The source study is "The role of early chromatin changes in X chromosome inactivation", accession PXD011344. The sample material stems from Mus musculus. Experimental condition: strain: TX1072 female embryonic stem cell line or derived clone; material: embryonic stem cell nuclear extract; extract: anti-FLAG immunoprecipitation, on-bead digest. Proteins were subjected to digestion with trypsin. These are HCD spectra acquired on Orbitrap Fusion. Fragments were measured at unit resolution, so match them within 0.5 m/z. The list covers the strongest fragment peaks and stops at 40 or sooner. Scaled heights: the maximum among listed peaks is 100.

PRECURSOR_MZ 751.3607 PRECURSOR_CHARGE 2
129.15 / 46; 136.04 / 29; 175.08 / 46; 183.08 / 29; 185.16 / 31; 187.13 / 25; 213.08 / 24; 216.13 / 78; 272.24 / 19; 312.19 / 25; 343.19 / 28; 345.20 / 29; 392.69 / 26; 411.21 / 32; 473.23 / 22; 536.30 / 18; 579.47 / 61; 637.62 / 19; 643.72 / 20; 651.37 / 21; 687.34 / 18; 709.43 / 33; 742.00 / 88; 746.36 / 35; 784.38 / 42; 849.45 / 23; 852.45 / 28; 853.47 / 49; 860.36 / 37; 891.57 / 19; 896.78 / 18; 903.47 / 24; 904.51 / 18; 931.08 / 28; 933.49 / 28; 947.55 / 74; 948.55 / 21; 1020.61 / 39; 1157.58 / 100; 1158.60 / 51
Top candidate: SQEPISSEDSVAPR (99%)
Modified residues: none | Elemental formula: C61H100N18O26 | Theoretical neutral mass: 1500.7056 Da | Explained intensity: 47% | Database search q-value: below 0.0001 | Source protein: KICSTOR complex protein SZT2 (Szt2, A2A9C3) | Position in protein: 2121-2134 | Organism: Mus musculus | Order not fixed by the main ion series: S1-Q2, P4-I5, S7-V11
Ion assignments: {"y(1)": 175.08, "y(2)": 272.24, "y(3)": 343.19, "y(8)": 860.36, "y(9)": 947.55, "y(11)": 1157.58, "y(11)²⁺": 579.47, "y(12)²⁺": 643.72, "b(2)": 216.13, "b(3)": 345.20, "prec-H2O²⁺": 742.00, "y(9) 13C": 948.55, "y(11) 13C": 1158.60}